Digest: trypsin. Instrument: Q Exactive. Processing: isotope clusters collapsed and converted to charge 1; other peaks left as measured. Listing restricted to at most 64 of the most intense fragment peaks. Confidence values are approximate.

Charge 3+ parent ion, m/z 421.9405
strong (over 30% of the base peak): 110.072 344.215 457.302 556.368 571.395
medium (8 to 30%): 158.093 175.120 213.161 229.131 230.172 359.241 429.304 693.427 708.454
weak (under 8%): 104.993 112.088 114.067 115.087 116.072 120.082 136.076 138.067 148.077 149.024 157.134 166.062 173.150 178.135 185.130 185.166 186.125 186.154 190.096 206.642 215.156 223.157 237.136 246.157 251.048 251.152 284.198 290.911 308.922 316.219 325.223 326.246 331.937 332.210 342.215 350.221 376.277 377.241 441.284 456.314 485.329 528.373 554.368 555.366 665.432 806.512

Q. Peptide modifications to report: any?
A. Yes, the peptide is modified: a TMT 6/10/11-plex tag on the N-terminus.

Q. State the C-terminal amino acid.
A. Residue: arginine (R).

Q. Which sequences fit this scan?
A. (tmt)-NIVHLVLAR
How sure: 0.99

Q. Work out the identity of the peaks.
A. 110.072 is imm H | 112.088 is imm R-17 | 157.134 is internal LA-28 | 158.093 is y_1-17 | 175.120 is y_1 | 185.130 is internal LA | 185.166 is internal IV-28 | 213.161 is internal IV | 223.157 is internal HL-28 | 229.131 is y_2-17 | 230.172 is intact tag | 237.136 is internal VH | 246.157 is y_2 | 251.152 is internal HL | 284.198 is internal VLA | 316.219 is a_1 | 326.246 is internal LVL | 342.215 is y_3-17 | 344.215 is b_1 | 350.221 is internal IVH | 359.241 is y_3 | 429.304 is a_2 | 441.284 is y_4-17 | 457.302 is b_2 | 528.373 is a_3 | 554.368 is y_5-17 | 556.368 is b_3 | 571.395 is y_5 | 665.432 is a_4 | 693.427 is b_4 | 708.454 is y_6 | 806.512 is b_5

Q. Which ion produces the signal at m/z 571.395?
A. m/z 571.395 represents y_5, namely the last 5 residues (LVLAR), charge 1+.

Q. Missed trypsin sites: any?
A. No site was missed.

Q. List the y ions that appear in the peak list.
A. y1, y2, y3, y5 and y6.

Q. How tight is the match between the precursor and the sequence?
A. The expected m/z is 421.9415, making the error -2.3 ppm.